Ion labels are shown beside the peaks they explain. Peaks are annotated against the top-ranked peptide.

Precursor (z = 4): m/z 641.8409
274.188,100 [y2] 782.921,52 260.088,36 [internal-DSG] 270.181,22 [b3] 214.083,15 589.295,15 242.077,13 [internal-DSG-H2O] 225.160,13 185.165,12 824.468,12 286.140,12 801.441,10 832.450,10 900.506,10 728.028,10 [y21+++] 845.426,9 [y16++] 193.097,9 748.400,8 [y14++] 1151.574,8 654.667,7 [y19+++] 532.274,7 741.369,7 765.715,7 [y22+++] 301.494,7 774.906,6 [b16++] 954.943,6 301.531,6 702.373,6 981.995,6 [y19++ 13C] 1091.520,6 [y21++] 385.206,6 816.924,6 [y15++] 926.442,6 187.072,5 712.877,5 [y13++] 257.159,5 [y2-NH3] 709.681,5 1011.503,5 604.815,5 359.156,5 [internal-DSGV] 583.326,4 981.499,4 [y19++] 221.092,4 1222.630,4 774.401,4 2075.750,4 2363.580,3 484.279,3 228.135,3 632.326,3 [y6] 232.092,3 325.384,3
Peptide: VAVIGYGSQGHAHALSLRDSGVDVR (0.90)
Formula: C110H178N36O35 | Monoisotopic mass: 2563.3255 Da | Error: +3.5 ppm | Explained intensity: 48% | Cleavages seen: 10 of 24 | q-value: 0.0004 | Protein: Ketol-acid reductoisomerase (NADP(+)) (ilvC, A0ABY6IF96) | Measured neutral mass: 2563.334 Da

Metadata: Source species: Streptomyces peucetius subsp. caesius. Enzyme used for proteolysis: trypsin. Which instrument and fragmentation? Q Exactive HF and HCD.